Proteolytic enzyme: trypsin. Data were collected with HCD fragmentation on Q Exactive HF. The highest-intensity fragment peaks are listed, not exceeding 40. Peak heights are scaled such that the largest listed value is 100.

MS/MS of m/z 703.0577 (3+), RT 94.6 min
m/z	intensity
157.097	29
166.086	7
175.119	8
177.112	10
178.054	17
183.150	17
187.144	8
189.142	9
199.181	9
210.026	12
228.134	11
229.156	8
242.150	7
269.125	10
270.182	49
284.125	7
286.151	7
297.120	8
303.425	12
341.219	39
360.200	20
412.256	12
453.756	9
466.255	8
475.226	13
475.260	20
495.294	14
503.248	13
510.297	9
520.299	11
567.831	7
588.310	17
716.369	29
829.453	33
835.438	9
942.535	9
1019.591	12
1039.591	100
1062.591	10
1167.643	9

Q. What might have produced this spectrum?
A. (+43.01)-IIAATIENAQPILQIDNAR (0.90)

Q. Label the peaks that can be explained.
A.
- 157.097: b1
- 175.119: y1
- 242.150: int(LQ)
- 270.182: b2
- 341.219: b3
- 360.200: y3
- 412.256: b4
- 475.226: y4
- 495.294: b5-H2O
- 520.299: y9^2+
- 588.310: y5
- 716.369: y6
- 829.453: y7
- 942.535: y8
- 1039.591: y9
- 1167.643: y10

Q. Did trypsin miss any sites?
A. It has none.

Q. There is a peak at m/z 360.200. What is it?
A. The peak at m/z 360.200 comes from y3, that is, the last 3 residues (NAR), charge 1+.

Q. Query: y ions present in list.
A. y1, y3, y4, y5, y6, y7, y8, y9 and y10.

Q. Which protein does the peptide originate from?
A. Keratin, type I cytoskeletal 16 (KRT16, P08779, Homo sapiens), residues 178 to 196.